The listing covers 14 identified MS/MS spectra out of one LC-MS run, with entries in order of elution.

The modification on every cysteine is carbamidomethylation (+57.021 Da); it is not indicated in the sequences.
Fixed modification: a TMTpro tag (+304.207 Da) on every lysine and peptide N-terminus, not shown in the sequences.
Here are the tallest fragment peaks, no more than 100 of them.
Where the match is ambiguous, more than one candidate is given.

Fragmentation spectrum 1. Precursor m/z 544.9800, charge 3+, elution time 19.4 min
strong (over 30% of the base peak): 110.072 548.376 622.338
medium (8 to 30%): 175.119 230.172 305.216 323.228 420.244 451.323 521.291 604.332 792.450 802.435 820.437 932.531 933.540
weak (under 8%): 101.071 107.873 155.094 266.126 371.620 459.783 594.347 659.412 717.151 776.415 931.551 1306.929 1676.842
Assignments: y1 at 451.323 | y2 at 548.376 | b1 at 420.244 | b2 at 521.291 | b3 at 622.338 | b5 at 820.437 | y3-NH3 at 659.412 | b3-H2O at 604.332 | b5-H2O at 802.435 | a3 at 594.347 | a5 at 792.450 | int(HQ) at 266.126 | imm(Q) at 101.071 | imm(H) at 110.072 | whole tag at 305.216
Leading candidate: DTTPTHQPK
Reliability: 99%
Close rivals: none in contention
Intensity explained: 76% | Order taken from the database: P4-T5, H6-Q7

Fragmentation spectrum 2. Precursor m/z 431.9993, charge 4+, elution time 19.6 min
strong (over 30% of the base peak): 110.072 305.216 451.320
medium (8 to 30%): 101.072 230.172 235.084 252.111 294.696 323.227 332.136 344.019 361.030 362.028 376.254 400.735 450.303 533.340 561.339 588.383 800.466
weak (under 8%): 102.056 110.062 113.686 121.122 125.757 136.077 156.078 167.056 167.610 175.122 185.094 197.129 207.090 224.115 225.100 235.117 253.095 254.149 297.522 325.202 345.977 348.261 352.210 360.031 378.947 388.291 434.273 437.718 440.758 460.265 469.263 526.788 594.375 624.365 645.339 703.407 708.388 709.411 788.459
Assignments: y1 at 451.320 | y2 at 588.383 | y2^2 at 294.696 | y3 at 703.407 | y3^2 at 352.210 | y4 at 800.466 | y4^2 at 400.735 | y5^2 at 469.263 | b1 at 376.254 | b3 at 561.339 | b5 at 788.459 | y5-H2O^2 at 460.265 | a1 at 348.261 | a3 at 533.340 | int(NH-CO) at 224.115 | int(DH-CO) at 225.100 | int(NH) at 252.111 | int(DH) at 253.095 | imm(Q) at 101.072 | imm(H) at 110.072 | whole tag at 305.216
Leading candidate: AGQINHPDHK
Reliability: 99%
Close rivals: none in contention
Intensity explained: 58% | Organism: Mus musculus | Order taken from the database: G2-Q3, I4-N5

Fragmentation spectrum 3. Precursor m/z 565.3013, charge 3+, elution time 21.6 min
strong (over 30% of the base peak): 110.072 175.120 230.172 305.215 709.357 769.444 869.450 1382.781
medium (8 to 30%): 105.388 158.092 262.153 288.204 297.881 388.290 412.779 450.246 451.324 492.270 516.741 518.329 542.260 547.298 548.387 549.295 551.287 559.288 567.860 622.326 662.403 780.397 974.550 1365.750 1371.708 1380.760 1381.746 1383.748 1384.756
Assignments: y1 at 451.324 | b2 at 551.287 | b3 at 622.326 | b4 at 709.357 | b5 at 780.397 | b7^2 at 516.741 | imm(H) at 110.072 | whole tag at 305.215
Leading candidate: MDASAHDNPK
Reliability: 99%
Close rivals: none in contention
Intensity explained: 33% | Organism: Mus musculus | Order taken from the database: M1-D2, H6-D7, N8-P9

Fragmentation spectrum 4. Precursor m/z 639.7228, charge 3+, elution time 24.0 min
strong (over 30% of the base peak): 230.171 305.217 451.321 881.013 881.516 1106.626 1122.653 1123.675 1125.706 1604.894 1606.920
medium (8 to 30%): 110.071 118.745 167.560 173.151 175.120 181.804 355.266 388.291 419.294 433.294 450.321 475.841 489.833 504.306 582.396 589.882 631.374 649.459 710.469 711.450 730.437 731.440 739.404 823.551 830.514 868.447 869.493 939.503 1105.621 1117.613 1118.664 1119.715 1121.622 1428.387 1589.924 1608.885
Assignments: y1 at 451.321 | y3 at 739.404 | y4 at 868.447 | y5 at 939.503 | b2^2 at 433.294 | b3^2 at 489.833 | b5^2 at 589.882 | whole tag at 305.217
Leading candidate: KQLAECQK
Reliability: 90%
Close rivals: none in contention
Intensity explained: 19% | Organism: Mus musculus | Order taken from the database: K1-Q2, C6-Q7

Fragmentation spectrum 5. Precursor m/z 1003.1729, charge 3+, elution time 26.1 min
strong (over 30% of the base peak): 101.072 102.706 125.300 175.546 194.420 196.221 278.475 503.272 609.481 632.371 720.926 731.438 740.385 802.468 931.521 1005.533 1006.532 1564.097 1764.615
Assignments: y6 at 740.385 | y9 at 1005.533 | y9^2 at 503.272 | b3 at 632.371 | b4 at 731.438 | b5 at 802.468 | b6 at 931.521 | imm(Q) at 101.072
Leading candidate: AQQVAEQQSQQEQGGTPPAPHSPFR
Reliability: 90%
Close rivals: none in contention
Intensity explained: 51% | Organism: Mus musculus | Order taken from the database: A1-Q3, Q7-T16, P17-A19, P20-R25

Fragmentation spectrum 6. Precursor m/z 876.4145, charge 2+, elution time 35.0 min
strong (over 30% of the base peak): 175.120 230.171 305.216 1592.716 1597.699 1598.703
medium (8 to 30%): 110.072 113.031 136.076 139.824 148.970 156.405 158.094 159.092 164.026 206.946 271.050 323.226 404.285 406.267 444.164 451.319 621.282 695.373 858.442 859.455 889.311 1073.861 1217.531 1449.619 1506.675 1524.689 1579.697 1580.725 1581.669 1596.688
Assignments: y1 at 175.120 | y5 at 621.282 | b1 at 406.267 | b4 at 695.373 | b5 at 858.442 | y1-NH3 at 158.094 | imm(Y) at 136.076 | imm(W) at 159.092 | whole tag at 305.216
Leading candidate: TMTGYWSTQGCR
Reliability: 90%
Close rivals: none in contention
Intensity explained: 25% | Organism: Mus musculus | Order taken from the database: M2-G4, W6-S7, T8-C11

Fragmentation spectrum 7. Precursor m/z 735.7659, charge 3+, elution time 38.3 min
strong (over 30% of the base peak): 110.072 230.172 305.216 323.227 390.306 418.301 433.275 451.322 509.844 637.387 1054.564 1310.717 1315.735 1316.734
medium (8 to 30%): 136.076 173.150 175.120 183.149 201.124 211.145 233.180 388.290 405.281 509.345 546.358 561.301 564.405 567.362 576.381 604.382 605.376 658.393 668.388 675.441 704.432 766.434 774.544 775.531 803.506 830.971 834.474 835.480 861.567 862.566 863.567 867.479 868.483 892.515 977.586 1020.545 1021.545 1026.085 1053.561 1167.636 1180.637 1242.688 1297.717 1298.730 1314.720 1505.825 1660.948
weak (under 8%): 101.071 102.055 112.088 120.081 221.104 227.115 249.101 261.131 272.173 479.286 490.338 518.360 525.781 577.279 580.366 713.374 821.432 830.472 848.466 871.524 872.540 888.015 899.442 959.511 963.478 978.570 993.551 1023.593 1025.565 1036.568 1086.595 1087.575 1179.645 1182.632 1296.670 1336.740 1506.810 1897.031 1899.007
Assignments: y1 at 451.322 | y2 at 564.405 | y4 at 774.544 | y6^2 at 509.345 | y12^2 at 830.472 | b1 at 433.275 | b2 at 546.358 | b5 at 871.524 | a1 at 405.281 | a2 at 518.360 | imm(Q) at 101.071 | imm(R-NH3) at 112.088 | whole tag at 305.216
Leading candidate: QLPIDSDDSRPLLK
Reliability: 99%
Close rivals: none in contention
Intensity explained: 15% | Organism: Mus musculus | Order taken from the database: P3-D5, S6-D8, S9-R10, P11-L12
Probably co-isolated: LWTEGEK, 2+, precursor 735.93. Ions: y2 at 580.366 | b2 at 604.382 | y3 at 637.387 | y4 at 766.434 | b4 at 834.474 | y5 at 867.479 | y6 at 1053.561

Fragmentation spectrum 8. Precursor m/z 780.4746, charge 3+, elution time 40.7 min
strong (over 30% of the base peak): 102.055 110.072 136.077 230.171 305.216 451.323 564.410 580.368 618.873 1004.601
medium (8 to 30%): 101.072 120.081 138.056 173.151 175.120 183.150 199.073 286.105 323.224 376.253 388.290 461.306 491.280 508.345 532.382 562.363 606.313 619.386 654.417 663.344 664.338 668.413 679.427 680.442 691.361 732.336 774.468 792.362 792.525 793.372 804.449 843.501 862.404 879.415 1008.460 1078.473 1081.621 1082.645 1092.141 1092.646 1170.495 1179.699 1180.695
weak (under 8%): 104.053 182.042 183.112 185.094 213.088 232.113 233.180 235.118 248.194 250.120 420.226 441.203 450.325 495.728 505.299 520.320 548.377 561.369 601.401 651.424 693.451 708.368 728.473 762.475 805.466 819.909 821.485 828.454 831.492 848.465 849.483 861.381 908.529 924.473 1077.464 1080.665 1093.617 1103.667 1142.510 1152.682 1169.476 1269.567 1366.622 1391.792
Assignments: y1 at 451.323 | y2 at 564.410 | y3 at 693.451 | y4 at 792.525 | y6 at 1004.601 | y7 at 1103.667 | b1 at 376.253 | b2 at 505.299 | b4 at 691.361 | b5 at 804.449 | b6^2 at 618.873 | b7^2 at 668.413 | parent-H2O^3 at 774.468 | int(PDVE) at 441.203 | imm(E) at 102.055 | whole tag at 305.216
Leading candidate: AEGEIKVPDVELK
Reliability: 99%
Close rivals: none in contention
Intensity explained: 30% | Organism: Mus musculus | Order taken from the database: G3-E4, P8-D9

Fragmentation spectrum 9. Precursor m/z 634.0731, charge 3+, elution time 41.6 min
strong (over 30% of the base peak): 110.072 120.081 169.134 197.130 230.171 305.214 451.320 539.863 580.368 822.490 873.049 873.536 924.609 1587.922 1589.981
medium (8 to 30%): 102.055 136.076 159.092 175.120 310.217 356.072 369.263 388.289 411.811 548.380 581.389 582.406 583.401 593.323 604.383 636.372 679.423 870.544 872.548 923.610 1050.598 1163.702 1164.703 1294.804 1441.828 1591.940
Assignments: y1 at 451.320 | y2 at 580.368 | y4 at 822.490 | y6 at 1050.598 | y7 at 1163.702 | b1^2 at 369.263 | b4^2 at 539.863 | b5^2 at 604.383 | imm(E) at 102.055 | whole tag at 305.214 | y7 iso1 at 1164.703
Leading candidate: KILDELEK
Reliability: 99%
Close rivals: none in contention
Intensity explained: 32% | Organism: Mus musculus | Order taken from the database: L3-D4

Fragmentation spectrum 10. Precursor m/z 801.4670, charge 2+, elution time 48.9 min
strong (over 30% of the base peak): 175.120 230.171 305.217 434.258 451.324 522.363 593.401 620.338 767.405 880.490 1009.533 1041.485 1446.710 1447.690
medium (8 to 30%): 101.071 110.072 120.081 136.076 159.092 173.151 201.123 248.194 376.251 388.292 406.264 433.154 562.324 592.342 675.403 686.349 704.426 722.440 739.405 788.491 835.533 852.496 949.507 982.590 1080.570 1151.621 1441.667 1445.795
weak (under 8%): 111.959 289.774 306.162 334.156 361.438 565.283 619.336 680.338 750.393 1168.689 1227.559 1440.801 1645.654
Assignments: y1 at 451.324 | y2 at 522.363 | y3 at 593.401 | y4 at 722.440 | y5 at 835.533 | y6 at 982.590 | y7 at 1168.689 | b1 at 434.258 | b2 at 620.338 | b3 at 767.405 | b4 at 880.490 | b5 at 1009.533 | b6 at 1080.570 | b7 at 1151.621 | y4-H2O at 704.426 | a1 at 406.264 | a2 at 592.342 | a3 at 739.405 | a4 at 852.496 | int(WF-CO) at 306.162 | int(WF) at 334.156 | imm(F) at 120.081 | imm(W) at 159.092 | whole tag at 305.217
Leading candidate: EWFLEAAK
Reliability: 99%
Close rivals: none in contention
Intensity explained: 58% | Order taken from the database: none

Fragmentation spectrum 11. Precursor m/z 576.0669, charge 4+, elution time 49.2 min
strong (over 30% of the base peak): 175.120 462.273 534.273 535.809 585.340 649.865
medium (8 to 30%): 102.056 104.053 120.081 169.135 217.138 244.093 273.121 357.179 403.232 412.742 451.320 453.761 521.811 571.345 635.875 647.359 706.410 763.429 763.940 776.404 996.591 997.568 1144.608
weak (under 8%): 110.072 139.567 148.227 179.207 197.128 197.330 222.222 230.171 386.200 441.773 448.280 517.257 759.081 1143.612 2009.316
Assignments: y1 at 175.120 | y3 at 403.232 | y4 at 534.273 | y5 at 647.359 | y6 at 776.404 | b4^2 at 412.742 | b5^2 at 462.273 | b6^2 at 535.809 | b7^2 at 585.340 | b8^2 at 649.865 | b9^2 at 706.410 | b10^2 at 763.429 | y2-NH3 at 273.121 | y3-NH3 at 386.200 | b5-NH3^2 at 453.761 | int(NE) at 244.093 | int(ELN) at 357.179 | imm(E) at 102.056 | imm(M) at 104.053 | imm(H) at 110.072 | imm(F) at 120.081
Leading candidate: RPHEVFVELNELMLDR
Reliability: 99%
Close rivals: none in contention
Intensity explained: 72% | Organism: Mus musculus | Order taken from the database: R1-E4, L14-D15

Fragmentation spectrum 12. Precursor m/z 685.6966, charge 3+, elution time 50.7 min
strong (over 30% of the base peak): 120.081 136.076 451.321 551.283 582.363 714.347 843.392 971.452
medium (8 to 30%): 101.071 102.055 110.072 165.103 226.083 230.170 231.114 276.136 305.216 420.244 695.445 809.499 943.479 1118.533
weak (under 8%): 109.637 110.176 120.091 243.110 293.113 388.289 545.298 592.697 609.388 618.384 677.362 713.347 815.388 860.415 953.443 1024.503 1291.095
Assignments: y1 at 451.321 | y2 at 582.363 | y3 at 695.445 | y4 at 809.499 | b1 at 420.244 | b2 at 551.283 | b3 at 714.347 | b4 at 843.392 | b5 at 971.452 | b6 at 1118.533 | b5-H2O at 953.443 | int(QN) at 243.110 | int(QF) at 276.136 | int(YE) at 293.113 | imm(Q) at 101.071 | imm(E) at 102.055 | imm(F) at 120.081 | imm(Y) at 136.076 | whole tag at 305.216
Leading candidate: DMYEQFQNIMK
Reliability: 90%
Close rivals: none in contention
Intensity explained: 80% | Order taken from the database: none

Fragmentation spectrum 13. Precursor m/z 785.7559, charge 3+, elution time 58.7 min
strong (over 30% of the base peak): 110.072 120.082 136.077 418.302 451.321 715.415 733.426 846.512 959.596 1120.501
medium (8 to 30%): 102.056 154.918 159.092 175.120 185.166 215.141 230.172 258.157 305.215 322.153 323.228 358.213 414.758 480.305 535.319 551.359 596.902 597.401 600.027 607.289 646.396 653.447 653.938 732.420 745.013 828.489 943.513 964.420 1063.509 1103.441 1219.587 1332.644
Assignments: y1 at 175.120 | y2 at 322.153 | b1 at 418.302 | b3 at 646.396 | b4 at 733.426 | b5 at 846.512 | b6 at 959.596 | y2-CH4SO at 258.157 | y5-CH4SO at 607.289 | y9-CH4SO at 964.420 | y11-CH4SO at 1120.501 | b4-H2O at 715.415 | imm(F) at 120.082 | whole tag at 305.215
Leading candidate: LPMSIIIVGVGNADFSDM(+15.99)R
Reliability: 90%
Close rivals: none in contention
Intensity explained: 54% | Organism: Mus musculus | Order taken from the database: P2-M3, I7-D17

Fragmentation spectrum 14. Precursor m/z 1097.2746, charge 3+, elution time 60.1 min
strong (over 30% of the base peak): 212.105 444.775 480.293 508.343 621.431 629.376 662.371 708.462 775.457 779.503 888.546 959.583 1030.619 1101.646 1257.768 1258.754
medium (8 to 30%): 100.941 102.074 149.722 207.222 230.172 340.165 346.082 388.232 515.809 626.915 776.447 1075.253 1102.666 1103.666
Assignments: y2 at 508.343 | y3 at 621.431 | y4 at 708.462 | y5 at 779.503 | y9 at 1103.666 | y11 at 1257.768 | y11^2 at 629.376 | b3 at 662.371 | b4 at 775.457 | b5 at 888.546 | b6 at 959.583 | b7 at 1030.619 | b8 at 1101.646 | int(GPG) at 212.105
Leading candidate: LDEILAAAQQTISASESPGPGGLASLGK
Reliability: 90%
Close rivals: none in contention
Intensity explained: 63% | Organism: Mus musculus | Order taken from the database: L1-E3, Q9-S17, P18-G19, P20-L23, G27-K28

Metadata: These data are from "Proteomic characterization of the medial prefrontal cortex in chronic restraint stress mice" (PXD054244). The analysed material came from Mus musculus. Conditions of this sample: material: medial prefrontal cortex. Enzymatic digestion was performed using trypsin. These spectra were measured on Orbitrap Fusion Lumos.